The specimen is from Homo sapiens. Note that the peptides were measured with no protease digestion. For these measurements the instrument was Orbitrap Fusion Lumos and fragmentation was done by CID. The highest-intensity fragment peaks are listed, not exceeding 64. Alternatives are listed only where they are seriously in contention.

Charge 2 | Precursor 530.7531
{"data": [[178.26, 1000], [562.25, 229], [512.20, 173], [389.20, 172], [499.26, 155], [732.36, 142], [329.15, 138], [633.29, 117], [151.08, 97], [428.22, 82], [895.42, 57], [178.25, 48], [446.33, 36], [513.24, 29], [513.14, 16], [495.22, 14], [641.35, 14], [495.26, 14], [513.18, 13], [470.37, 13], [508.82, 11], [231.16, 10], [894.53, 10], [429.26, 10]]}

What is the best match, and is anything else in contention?
AFEDVAVYF, near certain

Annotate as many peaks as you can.
y2 329.15; y3 428.22; y4 499.26; b5 562.25; b6 633.29; b7 732.36; b8 895.42

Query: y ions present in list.
y2, y3 and y4.

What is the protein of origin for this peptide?
Zinc finger protein 324A (ZNF324, O75467), residues 2 to 10 (shared; other genes: 1).

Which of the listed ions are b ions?
b5, b6, b7 and b8.